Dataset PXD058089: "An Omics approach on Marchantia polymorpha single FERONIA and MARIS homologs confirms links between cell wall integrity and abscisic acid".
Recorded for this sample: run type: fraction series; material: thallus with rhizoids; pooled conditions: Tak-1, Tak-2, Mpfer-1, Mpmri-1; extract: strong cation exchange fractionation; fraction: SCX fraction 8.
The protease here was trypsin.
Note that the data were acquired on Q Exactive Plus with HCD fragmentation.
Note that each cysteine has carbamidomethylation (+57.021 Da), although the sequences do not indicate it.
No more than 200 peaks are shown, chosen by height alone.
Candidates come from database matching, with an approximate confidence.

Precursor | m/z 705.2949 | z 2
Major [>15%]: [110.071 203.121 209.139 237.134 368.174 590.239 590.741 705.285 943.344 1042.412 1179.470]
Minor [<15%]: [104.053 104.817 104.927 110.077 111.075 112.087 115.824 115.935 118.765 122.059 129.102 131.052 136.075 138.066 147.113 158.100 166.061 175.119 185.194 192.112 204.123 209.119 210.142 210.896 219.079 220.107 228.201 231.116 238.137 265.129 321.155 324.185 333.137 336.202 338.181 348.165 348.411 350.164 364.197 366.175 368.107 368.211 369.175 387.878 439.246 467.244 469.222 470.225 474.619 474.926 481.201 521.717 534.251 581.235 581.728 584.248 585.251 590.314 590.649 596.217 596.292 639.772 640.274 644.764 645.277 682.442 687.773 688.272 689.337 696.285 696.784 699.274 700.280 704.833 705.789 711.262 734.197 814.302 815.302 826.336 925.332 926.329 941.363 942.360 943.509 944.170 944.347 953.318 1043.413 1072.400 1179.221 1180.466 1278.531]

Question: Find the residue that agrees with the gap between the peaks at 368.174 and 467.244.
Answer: Between the peaks lies a gap of 99.070, matching valine (V), for which the residue mass is 99.068.

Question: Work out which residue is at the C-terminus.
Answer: That is arginine (R).

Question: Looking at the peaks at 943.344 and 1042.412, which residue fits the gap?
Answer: The residue mass of valine (V) is 99.068, which matches the gap of 99.068.

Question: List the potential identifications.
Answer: MVHVEDDDMYR
ID confidence: 0.99

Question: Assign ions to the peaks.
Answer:
immonium M: 104.053
immonium H: 110.071
immonium H iso1: 111.075
immonium R-NH3: 112.087
immonium Y: 136.075
y1: 175.119
a2: 203.121
a2 iso1: 204.123
internal VH-CO: 209.139
internal VH-CO iso1: 210.142
b2: 231.116
internal VH: 237.134
internal VH iso1: 238.137
y2-NH3: 321.155
internal VHV: 336.202
y2: 338.181
internal HVE-H2O: 348.165
b3-H2O: 350.164
internal HVE: 366.175
b3: 368.174
b3 iso1: 369.175
a4: 439.246
b4: 467.244
y3: 469.222
y3 iso1: 470.225
internal HVED: 481.201
y9-H2O²⁺: 581.235
y9-NH3²⁺: 581.728
y4: 584.248
y4 iso1: 585.251
y9²⁺: 590.239
y9²⁺ iso1: 590.741
y10²⁺: 639.772
y10²⁺ iso1: 640.274
precursor-H2O²⁺: 696.285
precursor-H2O²⁺ iso1: 696.784
y5: 699.274
y5 iso1: 700.280
y6: 814.302
y6 iso1: 815.302
b7: 826.336
y7-H2O: 925.332
y7-H2O iso1: 926.329
b8: 941.363
b8 iso1: 942.360
y7: 943.344
y7 iso1: 944.347
y8: 1042.412
y8 iso1: 1043.413
b9: 1072.400
y9: 1179.470
y9 iso1: 1180.466
y10: 1278.531

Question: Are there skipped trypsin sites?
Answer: No.

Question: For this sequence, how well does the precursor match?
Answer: With a calculated m/z of 705.2948, the error comes to +0.1 ppm.

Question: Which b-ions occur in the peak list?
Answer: b2, b3, b4, b7, b8 and b9.

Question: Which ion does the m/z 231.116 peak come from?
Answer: m/z 231.116 corresponds to b2, i.e. the first 2 residues (MV), charge 1+.